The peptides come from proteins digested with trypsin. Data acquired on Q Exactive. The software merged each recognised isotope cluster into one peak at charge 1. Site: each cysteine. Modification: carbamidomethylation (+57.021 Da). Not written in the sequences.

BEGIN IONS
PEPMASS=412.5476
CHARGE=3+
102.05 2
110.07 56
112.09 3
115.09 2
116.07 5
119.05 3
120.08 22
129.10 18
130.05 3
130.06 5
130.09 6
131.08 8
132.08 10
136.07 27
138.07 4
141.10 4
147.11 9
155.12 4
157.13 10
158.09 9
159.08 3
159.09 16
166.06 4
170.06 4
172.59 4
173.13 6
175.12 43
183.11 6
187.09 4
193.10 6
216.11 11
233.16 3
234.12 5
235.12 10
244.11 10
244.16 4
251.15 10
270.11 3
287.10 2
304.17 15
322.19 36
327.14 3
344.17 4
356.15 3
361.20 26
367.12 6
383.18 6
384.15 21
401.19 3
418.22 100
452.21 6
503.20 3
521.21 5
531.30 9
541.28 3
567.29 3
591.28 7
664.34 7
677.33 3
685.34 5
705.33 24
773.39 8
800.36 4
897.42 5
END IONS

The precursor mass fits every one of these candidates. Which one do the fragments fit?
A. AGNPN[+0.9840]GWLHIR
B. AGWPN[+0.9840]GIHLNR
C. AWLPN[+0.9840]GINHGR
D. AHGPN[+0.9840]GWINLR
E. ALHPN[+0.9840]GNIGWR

E, ALHPN[+0.9840]GNIGWR.

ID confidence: probable
Annotated peaks:
* 418.22 = y3
* 110.07 = H immonium
* 175.12 = y1
* 322.19 = b3
* 361.20 = y2
* 705.33 = b7
* 384.15 = internal PN[+0.9840]GN
* 159.09 = W immonium
* 304.17 = b3-H2O
* 216.11 = internal GW-CO
* 251.15 = internal LH
* 235.12 = internal HP
* 157.13 = a2
* 244.11 = internal GW
* 531.30 = y4
* 158.09 = y1-NH3
* 591.28 = b6
* 897.42 = y8-NH3
* 685.34 = y6-NH3
* 344.17 = y2-NH3
* 172.59 = y2-NH3²⁺
* 800.36 = y7-NH3
* 401.19 = y3-NH3
* 112.09 = R-NH3 immonium
* 677.33 = a7
* 270.11 = internal PN[+0.9840]G
* 287.10 = internal N[+0.9840]GN